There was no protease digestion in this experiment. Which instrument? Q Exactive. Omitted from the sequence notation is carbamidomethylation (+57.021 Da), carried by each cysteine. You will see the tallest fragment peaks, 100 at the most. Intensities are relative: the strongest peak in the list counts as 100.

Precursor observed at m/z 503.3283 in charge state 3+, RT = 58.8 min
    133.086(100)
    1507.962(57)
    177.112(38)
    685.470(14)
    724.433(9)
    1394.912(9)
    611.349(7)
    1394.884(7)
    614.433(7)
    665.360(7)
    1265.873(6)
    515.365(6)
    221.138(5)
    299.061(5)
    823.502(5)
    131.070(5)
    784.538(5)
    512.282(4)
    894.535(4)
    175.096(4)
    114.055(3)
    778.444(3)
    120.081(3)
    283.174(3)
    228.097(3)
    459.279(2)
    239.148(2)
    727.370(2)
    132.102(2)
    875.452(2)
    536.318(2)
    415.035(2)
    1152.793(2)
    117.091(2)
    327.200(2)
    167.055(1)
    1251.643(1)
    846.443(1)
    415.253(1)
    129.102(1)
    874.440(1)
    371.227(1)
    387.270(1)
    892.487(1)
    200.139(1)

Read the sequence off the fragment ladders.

The precursor sits at m/z 503.3283 with charge 3+, so the neutral mass is 1506.963 Da.

y series, read from the C-terminus, starting from water plus a proton (19.018):
y1 132.102: +113.084 = L/I
y3 387.270: +255.168 = a mass that would fit R + V
y4 515.365: +128.095 = K
y5 614.433: +99.068 = V
y6 685.470: +71.037 = A
y7 784.538: +99.068 = V
y ion 1152.793: +368.255 = unidentified residues
y ion 1265.873: +113.080 = L/I
y ion 1394.912: +129.039 = E
MH+ minus the last y ion: 113.06 = A with the terminal +42.01

The b series goes from the N-terminus, and its starting value is a proton (1.007):
b1 114.055: +113.048 = A with the terminal +42.01
b ion 512.282: +398.227 = unidentified residues
b ion 611.349: +99.067 = V
b ion 724.433: +113.084 = L/I
b ion 823.502: +99.069 = V
b ion 894.535: +71.033 = A

Joining the ladders at b 512.282 and y 1152.793: 156.10 = R

What the steps support is (ac)-AELRVLVAVK<gap 255.168>L; they leave the rest open. Read L as L or I.

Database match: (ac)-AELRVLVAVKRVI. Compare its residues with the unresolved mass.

255.168 Da is RV, whose residues add up to 255.170.
Whole peptide: calculated 1506.961 Da, measured 1506.963.

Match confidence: confident
Identified fragments: p at 1507.962, y6 at 685.470, b6 at 724.433, y12 at 1394.912, b5 at 611.349, y5 at 614.433, y11 at 1265.873, y4 at 515.365, b7 at 823.502, y7 at 784.538, b4 at 512.282, b8 at 894.535, b1 at 114.055, y1 at 132.102, y10 at 1152.793, y3 at 387.270